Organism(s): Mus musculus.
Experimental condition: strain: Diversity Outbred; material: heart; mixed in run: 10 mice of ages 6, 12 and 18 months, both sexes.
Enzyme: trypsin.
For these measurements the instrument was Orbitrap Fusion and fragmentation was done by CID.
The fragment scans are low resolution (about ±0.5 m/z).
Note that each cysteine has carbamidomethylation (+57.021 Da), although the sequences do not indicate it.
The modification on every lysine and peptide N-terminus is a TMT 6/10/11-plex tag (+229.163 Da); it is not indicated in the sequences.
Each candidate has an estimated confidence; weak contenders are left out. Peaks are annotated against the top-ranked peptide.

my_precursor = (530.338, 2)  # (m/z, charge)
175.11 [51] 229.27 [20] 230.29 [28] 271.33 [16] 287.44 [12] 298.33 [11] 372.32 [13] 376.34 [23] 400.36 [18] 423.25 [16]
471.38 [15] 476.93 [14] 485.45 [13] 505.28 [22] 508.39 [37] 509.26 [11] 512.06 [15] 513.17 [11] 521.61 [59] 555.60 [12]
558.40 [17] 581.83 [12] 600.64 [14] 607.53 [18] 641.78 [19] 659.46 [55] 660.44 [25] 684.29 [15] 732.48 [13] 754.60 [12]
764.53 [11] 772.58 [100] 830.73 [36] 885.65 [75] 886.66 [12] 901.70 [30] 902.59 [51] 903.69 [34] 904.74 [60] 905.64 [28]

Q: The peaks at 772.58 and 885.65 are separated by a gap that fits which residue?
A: Between the peaks lies a gap of 113.07, matching leucine or isoleucine (L/I), for which the residue mass is 113.08.

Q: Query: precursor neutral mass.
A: 1058.661 Da [(m/z − 1.00728) × 2].

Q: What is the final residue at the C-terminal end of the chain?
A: Arginine (R)

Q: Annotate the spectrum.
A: y(1) at 175.11 | y(2)-NH3 at 271.33 | a(2) at 372.32 | b(2) at 400.36 | b(3) at 471.38 | p-H2O²⁺ at 521.61 | b(4) at 558.40 | b(5) at 659.46 | y(6) at 660.44 | b(6)-H2O at 754.60 | b(6) at 772.58 | b(7) at 885.65 | b(7) iso1 at 886.66

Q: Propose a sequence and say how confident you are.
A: GLASTLLR
Conf.: 0.99

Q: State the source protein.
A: Mitochondrial basic amino acids transporter (Slc25a29, Q8BL03), residues 250 to 257.